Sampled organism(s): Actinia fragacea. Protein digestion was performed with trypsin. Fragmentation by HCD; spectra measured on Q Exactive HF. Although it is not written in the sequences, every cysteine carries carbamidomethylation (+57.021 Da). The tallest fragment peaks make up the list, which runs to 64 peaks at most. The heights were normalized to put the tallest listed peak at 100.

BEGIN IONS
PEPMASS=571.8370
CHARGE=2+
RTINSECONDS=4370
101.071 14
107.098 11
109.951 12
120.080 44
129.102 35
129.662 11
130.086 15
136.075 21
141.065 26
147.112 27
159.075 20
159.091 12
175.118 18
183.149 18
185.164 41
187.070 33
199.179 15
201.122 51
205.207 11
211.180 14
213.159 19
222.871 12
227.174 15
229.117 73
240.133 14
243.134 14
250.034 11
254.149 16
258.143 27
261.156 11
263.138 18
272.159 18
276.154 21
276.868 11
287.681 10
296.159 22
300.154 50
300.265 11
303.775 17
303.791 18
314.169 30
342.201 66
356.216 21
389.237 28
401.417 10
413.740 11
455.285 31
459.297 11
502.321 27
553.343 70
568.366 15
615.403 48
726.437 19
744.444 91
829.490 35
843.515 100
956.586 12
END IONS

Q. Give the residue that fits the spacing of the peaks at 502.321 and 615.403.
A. For a gap of 113.082, the match is leucine or isoleucine (L/I), with residue mass 113.084.

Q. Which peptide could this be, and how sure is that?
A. ADIVELLLEK (99%)

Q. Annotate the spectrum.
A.
* 147.11 = y1
* 276.15 = y2
* 389.24 = y3
* 502.32 = y4
* 615.40 = y5
* 744.44 = y6
* 843.52 = y7
* 187.07 = b2
* 300.15 = b3
* 129.10 = y1-18
* 130.09 = y1-17
* 258.14 = y2-18
* 726.44 = y6-18
* 159.08 = a2
* 272.16 = a3
* 342.20 = internal IVE
* 356.22 = internal ELL
* 455.29 = internal IVEL

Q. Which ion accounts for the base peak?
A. At m/z 843.515: y7, corresponding to the last 7 residues (VELLLEK), charge 1+.

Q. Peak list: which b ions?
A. b2 and b3.

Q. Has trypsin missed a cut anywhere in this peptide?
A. Missed sites: 0.

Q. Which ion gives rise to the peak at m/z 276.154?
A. The annotation at m/z 276.154 is y2, which stands for the last 2 residues (EK), charge 1+.